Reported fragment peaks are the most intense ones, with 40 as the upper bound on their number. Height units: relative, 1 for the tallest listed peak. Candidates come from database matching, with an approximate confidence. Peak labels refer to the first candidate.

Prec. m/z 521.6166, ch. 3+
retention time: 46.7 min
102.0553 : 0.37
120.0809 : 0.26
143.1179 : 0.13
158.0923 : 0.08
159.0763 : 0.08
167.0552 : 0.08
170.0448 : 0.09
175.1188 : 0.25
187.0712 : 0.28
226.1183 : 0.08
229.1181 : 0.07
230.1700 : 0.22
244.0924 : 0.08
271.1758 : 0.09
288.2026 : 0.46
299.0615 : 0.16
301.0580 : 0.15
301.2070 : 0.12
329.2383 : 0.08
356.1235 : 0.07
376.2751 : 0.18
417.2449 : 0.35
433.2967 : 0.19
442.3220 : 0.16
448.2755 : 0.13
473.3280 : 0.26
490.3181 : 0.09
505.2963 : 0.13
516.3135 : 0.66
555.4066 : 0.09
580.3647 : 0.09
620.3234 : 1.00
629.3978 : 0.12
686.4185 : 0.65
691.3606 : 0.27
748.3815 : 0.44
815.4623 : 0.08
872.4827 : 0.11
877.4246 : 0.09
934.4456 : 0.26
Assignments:
175.1188 y1 +R
288.2026 y2 +L
417.2449 y3 +E
516.3135 y4 +V
629.3978 y5 +L
686.4185 y6 +G
815.4623 y7 +E
872.4827 y8 +G
301.2070 b1 +[TMT6plex]-A
448.2755 b2 +F
505.2963 b3 +G
620.3234 b4 +D
691.3606 b5 +A
748.3815 b6 +G
877.4246 b7 +E
934.4456 b8 +G
158.0923 y1-NH3
271.1758 y2-NH3
159.0763 int DA-CO
187.0712 int DA
229.1181 int VE
244.0924 int GDA
102.0553 imm(E)
120.0809 imm(F)
230.1700 intact tag
Suggested sequence: [TMT6plex]-AFGDAGEGLVELR [very high, 99%]
Calculated mass: 1561.8303 Da; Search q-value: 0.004; Protein: Prohibitin (I1E3K0); Protein positions: 230-242; Precursor neutral mass: 1561.828 Da; Order not shown by the fragments: none

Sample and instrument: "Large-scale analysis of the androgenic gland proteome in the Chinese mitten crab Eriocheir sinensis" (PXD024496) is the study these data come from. The material is from Eriocheir sinensis. The sample: material: androgenic gland. The digest was prepared with trypsin. Note that the data were acquired on Q Exactive HF with HCD fragmentation.